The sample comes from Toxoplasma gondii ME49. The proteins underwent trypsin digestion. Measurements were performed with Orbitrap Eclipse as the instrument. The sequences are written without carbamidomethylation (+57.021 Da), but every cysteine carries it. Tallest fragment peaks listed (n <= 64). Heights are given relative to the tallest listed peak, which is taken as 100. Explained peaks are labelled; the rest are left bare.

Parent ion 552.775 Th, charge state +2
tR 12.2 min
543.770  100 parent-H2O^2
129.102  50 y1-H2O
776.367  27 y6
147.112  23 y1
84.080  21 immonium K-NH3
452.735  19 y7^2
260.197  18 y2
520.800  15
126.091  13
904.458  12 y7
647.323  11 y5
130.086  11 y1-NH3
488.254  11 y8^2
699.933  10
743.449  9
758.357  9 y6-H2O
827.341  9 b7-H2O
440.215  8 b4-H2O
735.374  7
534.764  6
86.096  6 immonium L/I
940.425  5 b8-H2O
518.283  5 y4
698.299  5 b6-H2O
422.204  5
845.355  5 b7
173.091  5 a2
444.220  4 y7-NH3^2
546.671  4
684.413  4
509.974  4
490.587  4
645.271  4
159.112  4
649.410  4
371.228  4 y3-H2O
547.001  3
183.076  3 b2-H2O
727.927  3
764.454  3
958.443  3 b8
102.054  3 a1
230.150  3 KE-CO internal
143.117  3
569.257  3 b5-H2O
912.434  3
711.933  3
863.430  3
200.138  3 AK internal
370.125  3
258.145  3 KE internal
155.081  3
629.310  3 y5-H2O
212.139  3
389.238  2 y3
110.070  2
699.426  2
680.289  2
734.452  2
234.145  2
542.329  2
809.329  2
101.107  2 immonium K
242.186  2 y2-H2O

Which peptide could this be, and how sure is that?
EAKEEEELK (prob. 99%)

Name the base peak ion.
That's parent-H2O^2 at m/z 543.770, in other words the whole peptide after loss of water.